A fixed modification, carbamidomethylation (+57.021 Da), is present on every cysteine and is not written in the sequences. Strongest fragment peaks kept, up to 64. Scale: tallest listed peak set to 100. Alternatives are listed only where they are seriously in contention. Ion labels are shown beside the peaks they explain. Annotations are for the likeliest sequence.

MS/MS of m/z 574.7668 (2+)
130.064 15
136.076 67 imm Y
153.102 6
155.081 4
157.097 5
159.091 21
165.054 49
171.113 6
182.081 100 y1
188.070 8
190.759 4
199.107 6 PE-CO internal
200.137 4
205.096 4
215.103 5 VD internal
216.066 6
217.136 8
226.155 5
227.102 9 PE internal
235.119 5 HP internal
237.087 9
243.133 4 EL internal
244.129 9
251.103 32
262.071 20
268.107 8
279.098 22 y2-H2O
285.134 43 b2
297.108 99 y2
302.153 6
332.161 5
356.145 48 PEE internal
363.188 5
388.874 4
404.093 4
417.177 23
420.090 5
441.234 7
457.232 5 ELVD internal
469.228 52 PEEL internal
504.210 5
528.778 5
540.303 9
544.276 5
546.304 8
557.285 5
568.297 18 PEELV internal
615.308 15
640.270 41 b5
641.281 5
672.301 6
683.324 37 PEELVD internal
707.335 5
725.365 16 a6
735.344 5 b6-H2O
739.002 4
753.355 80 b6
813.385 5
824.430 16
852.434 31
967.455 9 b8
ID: FHPEELVDY (99%)
Elemental formula: C54H73N11O17 | Monoisotopic mass: 1147.5186 Da | Matched intensity: 62% | Precursor neutral mass: 1147.519 Da | Residues the ladder does not order: F1-H2, P3-E5

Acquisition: Proteins were digested with chymotrypsin. For these measurements the instrument was Q Exactive and fragmentation was done by HCD.